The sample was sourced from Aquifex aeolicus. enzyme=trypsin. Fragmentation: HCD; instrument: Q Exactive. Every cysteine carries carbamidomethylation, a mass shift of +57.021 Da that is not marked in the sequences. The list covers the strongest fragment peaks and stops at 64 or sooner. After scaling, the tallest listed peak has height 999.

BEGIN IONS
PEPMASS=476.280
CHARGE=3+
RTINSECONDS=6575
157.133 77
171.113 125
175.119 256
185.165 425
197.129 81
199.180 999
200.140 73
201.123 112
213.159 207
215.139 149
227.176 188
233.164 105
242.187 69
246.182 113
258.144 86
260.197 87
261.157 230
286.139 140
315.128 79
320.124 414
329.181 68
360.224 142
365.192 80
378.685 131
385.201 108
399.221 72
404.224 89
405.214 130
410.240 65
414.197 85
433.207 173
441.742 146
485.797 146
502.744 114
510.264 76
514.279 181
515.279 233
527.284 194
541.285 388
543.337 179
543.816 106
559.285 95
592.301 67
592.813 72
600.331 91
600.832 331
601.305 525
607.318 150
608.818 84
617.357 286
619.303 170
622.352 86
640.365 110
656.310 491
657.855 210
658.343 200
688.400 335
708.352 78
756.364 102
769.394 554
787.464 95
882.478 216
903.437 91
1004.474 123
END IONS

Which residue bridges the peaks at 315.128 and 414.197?
Measured gap 99.069 versus residue mass 99.068: a match to valine (V).

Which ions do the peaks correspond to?
y2 at 261.157; b3 at 315.128; y3 at 360.224; b4 at 414.197; b5-NH3 at 510.264; b5 at 527.284; y6-NH3 at 600.331; y6 at 617.357; b6-H2O at 622.352; b6 at 640.365; y7 at 688.400; y8 at 787.464

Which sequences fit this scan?
QADVLIVAGTVVNK [secure, 99%]
Another precursor seems to contribute: IIGDFLLDHQTR, charge 3, m/z 476.59; its peaks: y1 at 175.119; b2 at 227.176; b4 at 399.221; y3 at 404.224; y4 at 541.285; y5 at 656.310; y6 at 769.394; y7 at 882.478